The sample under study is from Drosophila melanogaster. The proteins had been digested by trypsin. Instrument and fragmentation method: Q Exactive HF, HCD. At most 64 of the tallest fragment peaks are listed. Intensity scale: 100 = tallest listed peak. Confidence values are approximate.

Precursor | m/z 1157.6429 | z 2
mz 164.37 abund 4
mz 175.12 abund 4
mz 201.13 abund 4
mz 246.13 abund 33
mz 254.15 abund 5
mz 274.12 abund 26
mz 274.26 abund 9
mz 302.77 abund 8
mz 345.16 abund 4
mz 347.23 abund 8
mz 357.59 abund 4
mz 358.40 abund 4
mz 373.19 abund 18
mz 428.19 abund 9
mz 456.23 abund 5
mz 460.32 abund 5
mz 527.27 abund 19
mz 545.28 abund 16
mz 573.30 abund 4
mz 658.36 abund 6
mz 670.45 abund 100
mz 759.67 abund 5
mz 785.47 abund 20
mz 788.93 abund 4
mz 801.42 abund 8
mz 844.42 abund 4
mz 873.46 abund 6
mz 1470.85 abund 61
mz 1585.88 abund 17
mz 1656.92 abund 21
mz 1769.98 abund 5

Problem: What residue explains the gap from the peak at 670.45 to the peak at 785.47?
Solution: The separation is 115.02, consistent with aspartate (D) at residue mass 115.03.

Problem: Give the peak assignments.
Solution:
347.23  y3
460.32  y4
670.45  y6
785.47  y7
1470.85  y13
1585.88  y14
1656.92  y15
274.12  b2
373.19  b3
545.28  b5
658.36  b6
844.42  b8
456.23  b4-H2O
527.27  b5-H2O
246.13  a2
201.13  int VT
573.30  int PNTFL

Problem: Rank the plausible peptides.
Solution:
- C(cam)IVTALADPNTFLLDPLLSLK (secure, 99%)

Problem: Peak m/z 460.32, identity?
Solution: mz=460.32; ion=y4; description=the last 4 residues (LSLK), charge 1+